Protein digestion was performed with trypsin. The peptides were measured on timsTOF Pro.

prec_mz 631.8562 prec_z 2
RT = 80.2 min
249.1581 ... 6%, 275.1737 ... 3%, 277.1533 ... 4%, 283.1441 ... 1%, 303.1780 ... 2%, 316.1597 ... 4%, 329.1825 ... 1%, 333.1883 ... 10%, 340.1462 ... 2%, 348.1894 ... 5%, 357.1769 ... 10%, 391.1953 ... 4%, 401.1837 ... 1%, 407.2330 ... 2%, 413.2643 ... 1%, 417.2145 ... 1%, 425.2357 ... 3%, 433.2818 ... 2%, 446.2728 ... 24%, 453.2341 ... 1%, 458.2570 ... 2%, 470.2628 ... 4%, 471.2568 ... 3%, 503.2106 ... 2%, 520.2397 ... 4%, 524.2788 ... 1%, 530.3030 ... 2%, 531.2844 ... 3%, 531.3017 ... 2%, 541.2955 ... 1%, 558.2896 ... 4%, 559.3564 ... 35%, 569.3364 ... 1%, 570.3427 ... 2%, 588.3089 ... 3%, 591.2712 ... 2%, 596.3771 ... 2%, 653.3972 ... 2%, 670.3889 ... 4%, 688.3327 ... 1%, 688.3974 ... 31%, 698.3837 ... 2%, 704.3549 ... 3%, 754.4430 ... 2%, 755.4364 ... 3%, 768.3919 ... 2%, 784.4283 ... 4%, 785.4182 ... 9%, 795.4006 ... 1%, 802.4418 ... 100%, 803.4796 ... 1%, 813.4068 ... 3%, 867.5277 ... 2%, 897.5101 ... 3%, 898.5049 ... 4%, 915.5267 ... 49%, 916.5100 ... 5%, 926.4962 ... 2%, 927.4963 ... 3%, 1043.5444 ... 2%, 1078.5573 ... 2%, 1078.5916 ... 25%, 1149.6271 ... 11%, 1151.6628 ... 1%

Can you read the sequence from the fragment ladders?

Precursor m/z 631.8562, charge 2+, neutral mass 1261.698 Da.

Here is the y series, read from the C-terminus and starting from water plus a proton (19.018):
y 333.1883: +314.1705 = a gap that may be K + W (this step gives no order)
y 446.2728: +113.0845 = L/I
y 559.3564: +113.0836 = L/I
y 688.3974: +129.0410 = E
y 802.4418: +114.0444 = N
y 915.5267: +113.0849 = L/I
y 1078.5916: +163.0649 = Y
y 1149.6271: +71.0355 = A
End of the y ladder to MH+: 113.08 = L/I

b ladder from the N-terminus, baseline proton = 1.007:
b 348.1894: +347.1821 = a gap that this step does not resolve
b 704.3549: +356.1655 = a gap that this step does not resolve

The steps fix LAYLNELL[314.1705 Da], where a mass stands for residues that they leave open. Leu and Ile weigh the same, so both are written L.

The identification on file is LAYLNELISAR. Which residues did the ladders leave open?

SAR accounts for the 314.1705 gap (calc. 314.170).
The whole peptide comes to 1261.703 Da, against 1261.698 measured.

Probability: 0.99
Ions assigned:
ion	m/z
internal-YL-CO	249.1581
internal-YL	277.1533
y3-NH3	316.1597
y3	333.1883
b3	348.1894
internal-LNE	357.1769
internal-YLN	391.1953
y4	446.2728
internal-LNEL	470.2628
internal-YLNE	520.2397
y9-NH3 2+	531.2844
b5-NH3	558.2896
y5	559.3564
y6-H2O	670.3889
y6	688.3974
b6	704.3549
y7-H2O	784.4283
y7-NH3	785.4182
y7	802.4418
y8-H2O	897.5101
y8-NH3	898.5049
y8	915.5267
y9	1078.5916
y10	1149.6271